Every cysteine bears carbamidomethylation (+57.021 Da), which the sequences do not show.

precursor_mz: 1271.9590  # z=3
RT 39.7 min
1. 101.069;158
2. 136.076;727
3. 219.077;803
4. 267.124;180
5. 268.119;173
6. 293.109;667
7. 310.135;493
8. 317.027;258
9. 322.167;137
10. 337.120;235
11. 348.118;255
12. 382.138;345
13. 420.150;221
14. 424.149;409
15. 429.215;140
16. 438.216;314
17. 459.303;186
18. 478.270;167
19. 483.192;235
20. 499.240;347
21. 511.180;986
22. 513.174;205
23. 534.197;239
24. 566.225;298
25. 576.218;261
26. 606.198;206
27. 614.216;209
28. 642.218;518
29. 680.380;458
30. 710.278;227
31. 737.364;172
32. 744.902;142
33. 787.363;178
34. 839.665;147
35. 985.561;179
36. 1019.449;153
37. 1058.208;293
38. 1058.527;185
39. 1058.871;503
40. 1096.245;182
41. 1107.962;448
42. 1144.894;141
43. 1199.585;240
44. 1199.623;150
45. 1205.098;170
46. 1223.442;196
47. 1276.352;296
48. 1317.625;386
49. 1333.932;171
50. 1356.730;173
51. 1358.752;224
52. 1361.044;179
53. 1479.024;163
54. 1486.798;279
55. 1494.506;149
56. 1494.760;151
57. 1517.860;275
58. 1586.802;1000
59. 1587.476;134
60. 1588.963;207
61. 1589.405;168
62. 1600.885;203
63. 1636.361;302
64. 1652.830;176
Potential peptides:
1) SMYEMPSLEQDLEQLYQELQPLYLNLHAYVR 90%
Precursor error: +3.2 ppm
Explained intensity: 33%
Bond coverage: 7 of 30
Measured neutral mass: 3812.855 Da
Fragment matches:
1586.802,y26 2+
511.180,b4
219.077,b2
136.076,immonium Y
642.218,b5
424.149,int(MYE)
382.138,b3
1486.798,y12
1358.752,y11
478.270,int(LNLH)
101.069,immonium Q
1494.760,y24 2+
1144.894,y28 3+
429.215,int(MPSL)

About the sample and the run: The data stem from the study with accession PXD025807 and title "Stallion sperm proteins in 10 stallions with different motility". The specimen is from Equus caballus. Conditions of this sample: material: spermatozoa; method: reversed-phase UHPLC, positive ESI, Q-TOF, auto MS/MS, label-free. The protein sample was treated with trypsin for digestion. These are CID spectra.